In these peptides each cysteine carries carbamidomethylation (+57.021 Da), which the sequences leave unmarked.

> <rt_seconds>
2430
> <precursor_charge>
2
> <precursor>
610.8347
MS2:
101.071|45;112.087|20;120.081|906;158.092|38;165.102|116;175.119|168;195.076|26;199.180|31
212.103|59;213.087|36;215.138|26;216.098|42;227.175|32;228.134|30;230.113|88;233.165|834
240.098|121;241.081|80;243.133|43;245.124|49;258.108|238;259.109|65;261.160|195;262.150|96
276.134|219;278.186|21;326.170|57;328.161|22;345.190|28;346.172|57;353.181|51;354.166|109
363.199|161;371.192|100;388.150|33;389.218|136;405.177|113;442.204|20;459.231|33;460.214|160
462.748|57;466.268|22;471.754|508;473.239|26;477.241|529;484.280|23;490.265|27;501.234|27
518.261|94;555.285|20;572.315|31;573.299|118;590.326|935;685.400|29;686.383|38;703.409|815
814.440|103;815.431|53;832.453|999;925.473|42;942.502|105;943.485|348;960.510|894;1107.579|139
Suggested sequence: LFQEILNTSR 99%
Mass error: -1.0 ppm; Matched intensity: 91%; Precursor neutral mass: 1219.655 Da; Residues the ladder does not order: none
Peak identities: 832.453 is y7, 590.326 is y5, 120.081 is imm F, 960.510 is y8, 233.165 is a2, 703.409 is y6, 477.241 is y4, 471.754 is y8-H2O++, 943.485 is y8-NH3, 258.108 is internal QE, 276.134 is internal FQ, 261.160 is b2, 175.119 is y1, 363.199 is y3, 460.214 is y4-NH3, 1107.579 is y9, 389.218 is b3, 240.098 is internal QE-H2O, 573.299 is y5-NH3, 405.177 is internal FQE, 814.440 is y7-H2O, 371.192 is internal QEI, 262.150 is y2, 518.261 is b4, 230.113 is internal QE-CO, 346.172 is y3-NH3, 815.431 is y7-NH3, 353.181 is internal QEI-H2O, 245.124 is y2-NH3, 101.071 is imm Q, 243.133 is internal EI, 216.098 is internal NT, 158.092 is y1-NH3, 686.383 is y6-NH3, 459.231 is y4-H2O, 227.175 is internal IL, 199.180 is internal IL-CO, 572.315 is y5-H2O, 228.134 is internal LN, 685.400 is y6-H2O, 345.190 is y3-H2O, 490.265 is a4, 501.234 is b4-NH3, 215.138 is internal EI-CO, 484.280 is internal QEIL, 112.087 is imm R-NH3

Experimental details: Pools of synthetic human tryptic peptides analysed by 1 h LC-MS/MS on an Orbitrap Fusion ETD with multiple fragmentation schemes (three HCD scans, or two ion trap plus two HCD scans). Fragmentation by HCD. No biological sample was used; the peptides were synthesised.